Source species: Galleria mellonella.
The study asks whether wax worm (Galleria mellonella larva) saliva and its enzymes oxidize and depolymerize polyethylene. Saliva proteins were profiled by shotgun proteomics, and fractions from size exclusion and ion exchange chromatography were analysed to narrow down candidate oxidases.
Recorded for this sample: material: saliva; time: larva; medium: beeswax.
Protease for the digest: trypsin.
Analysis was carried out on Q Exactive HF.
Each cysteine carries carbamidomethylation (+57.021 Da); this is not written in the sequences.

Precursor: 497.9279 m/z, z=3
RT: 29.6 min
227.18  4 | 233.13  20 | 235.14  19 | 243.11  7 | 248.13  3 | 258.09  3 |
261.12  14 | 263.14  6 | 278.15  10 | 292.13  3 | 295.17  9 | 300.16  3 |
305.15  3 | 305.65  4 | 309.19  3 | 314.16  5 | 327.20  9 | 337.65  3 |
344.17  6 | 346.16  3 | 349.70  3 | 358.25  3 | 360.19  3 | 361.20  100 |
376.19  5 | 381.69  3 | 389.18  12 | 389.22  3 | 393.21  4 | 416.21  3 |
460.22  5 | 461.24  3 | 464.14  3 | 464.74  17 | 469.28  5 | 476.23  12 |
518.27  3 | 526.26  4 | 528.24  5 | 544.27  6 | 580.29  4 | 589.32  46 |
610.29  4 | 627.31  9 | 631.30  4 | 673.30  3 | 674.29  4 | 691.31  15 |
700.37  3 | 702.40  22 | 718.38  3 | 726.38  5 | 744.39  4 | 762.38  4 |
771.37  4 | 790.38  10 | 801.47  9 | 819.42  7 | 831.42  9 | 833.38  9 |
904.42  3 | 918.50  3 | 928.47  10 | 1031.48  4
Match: VKDNSM(ox)VIIDWR
Confidence: confident, 99%
Bonds covered: 6 of 11
Observed mass: 1490.762 Da
Peak identities:
227.18 internal II
337.65 b6-NH3²⁺
344.17 y2-NH3
346.16 b6²⁺
360.19 internal M(ox)VI
361.20 y2
464.14 internal DNSM(ox)
476.23 y3
518.27 y8²⁺
526.26 b5-H2O
544.27 b5
627.31 b6-CH4SO
673.30 b6-H2O
674.29 b6-NH3
691.31 b6
702.40 y5
726.38 b7-CH4SO
762.38 a7
790.38 b7
801.47 y6